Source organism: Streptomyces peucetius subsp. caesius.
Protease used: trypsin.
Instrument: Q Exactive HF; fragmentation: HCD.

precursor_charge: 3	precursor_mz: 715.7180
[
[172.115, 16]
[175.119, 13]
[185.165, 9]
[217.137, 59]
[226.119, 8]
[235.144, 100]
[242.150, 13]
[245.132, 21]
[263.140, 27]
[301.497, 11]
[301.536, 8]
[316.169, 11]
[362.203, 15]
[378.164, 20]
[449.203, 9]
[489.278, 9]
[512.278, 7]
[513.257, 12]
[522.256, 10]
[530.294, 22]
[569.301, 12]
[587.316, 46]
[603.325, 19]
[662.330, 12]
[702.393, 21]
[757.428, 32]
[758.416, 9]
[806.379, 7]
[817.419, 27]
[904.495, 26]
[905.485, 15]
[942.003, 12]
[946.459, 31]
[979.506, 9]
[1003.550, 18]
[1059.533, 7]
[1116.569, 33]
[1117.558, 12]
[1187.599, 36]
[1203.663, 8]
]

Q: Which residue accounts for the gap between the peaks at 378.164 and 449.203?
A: The separation is 71.039, consistent with alanine (A) at residue mass 71.037.

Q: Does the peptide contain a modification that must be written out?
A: None to report.

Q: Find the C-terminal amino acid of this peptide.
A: K, lysine.

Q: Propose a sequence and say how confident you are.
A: YVDAIDKHTVVFGIGPAGTGK - secure

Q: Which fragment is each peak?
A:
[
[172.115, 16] unassigned
[175.119, 13] unassigned
[185.165, 9] unassigned
[217.137, 59] unassigned
[226.119, 8] internal-GPA
[235.144, 100] a2
[242.150, 13] unassigned
[245.132, 21] b2-H2O
[263.140, 27] b2
[301.497, 11] unassigned
[301.536, 8] unassigned
[316.169, 11] unassigned
[362.203, 15] y4
[378.164, 20] b3
[449.203, 9] b4
[489.278, 9] unassigned
[512.278, 7] y6-H2O
[513.257, 12] y6-NH3
[522.256, 10] b9^2+
[530.294, 22] y6
[569.301, 12] y7-H2O
[587.316, 46] y7
[603.325, 19] unassigned
[662.330, 12] unassigned
[702.393, 21] unassigned
[757.428, 32] y9
[758.416, 9] unassigned
[806.379, 7] unassigned
[817.419, 27] unassigned
[904.495, 26] y10
[905.485, 15] unassigned
[942.003, 12] y19^2+
[946.459, 31] unassigned
[979.506, 9] unassigned
[1003.550, 18] y11
[1059.533, 7] unassigned
[1116.569, 33] unassigned
[1117.558, 12] unassigned
[1187.599, 36] unassigned
[1203.663, 8] y13
]

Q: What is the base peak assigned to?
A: m/z 235.144 is assigned as a2, that is, the first 2 residues (YV), charge 1+, minus CO.

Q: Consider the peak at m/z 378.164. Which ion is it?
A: m/z 378.164 corresponds to b3, i.e. the first 3 residues (YVD), charge 1+.

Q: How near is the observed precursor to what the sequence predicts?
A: That is an error of +2.6 ppm, since the calculated m/z is 715.7161.